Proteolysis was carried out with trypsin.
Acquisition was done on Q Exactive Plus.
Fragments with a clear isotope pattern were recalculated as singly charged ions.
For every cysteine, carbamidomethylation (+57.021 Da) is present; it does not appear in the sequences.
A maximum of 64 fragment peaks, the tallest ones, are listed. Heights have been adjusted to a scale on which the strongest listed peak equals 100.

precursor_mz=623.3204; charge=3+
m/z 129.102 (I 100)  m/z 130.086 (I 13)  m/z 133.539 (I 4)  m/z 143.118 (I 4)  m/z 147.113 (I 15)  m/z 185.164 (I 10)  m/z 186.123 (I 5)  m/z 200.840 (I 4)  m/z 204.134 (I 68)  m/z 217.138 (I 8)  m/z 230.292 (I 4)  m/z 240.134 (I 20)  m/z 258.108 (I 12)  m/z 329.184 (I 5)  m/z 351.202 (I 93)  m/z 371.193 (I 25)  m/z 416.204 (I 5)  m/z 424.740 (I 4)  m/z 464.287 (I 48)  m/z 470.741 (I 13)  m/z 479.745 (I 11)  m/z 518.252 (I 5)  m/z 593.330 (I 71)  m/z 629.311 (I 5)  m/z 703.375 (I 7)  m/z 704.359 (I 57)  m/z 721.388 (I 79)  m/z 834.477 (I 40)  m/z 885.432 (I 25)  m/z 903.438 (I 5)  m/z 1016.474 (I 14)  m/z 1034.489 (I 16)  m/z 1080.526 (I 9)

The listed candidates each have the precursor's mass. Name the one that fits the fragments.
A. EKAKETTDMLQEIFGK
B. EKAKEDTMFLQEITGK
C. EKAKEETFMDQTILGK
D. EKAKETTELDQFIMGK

A, EKAKETTDMLQEIFGK. The number of matched b and y ions is 11 for A, 3 for B, 3 for C and 4 for D.

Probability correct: 99%
Ion assignments: 129.102 [y1-H2O] | 130.086 [y1-NH3] | 147.113 [y1] | 186.123 [y2-H2O] | 204.134 [y2] | 240.134 [b2-H2O] | 258.108 [QE internal] | 329.184 [b3] | 351.202 [y3] | 371.193 [LQE internal] | 464.287 [y4] | 593.330 [y5] | 629.311 [b11-H2O++] | 703.375 [y6-H2O] | 704.359 [y6-NH3] | 721.388 [y6] | 834.477 [y7] | 885.432 [b8-H2O] | 903.438 [b8] | 1016.474 [b9-H2O] | 1034.489 [b9] | 1080.526 [y9]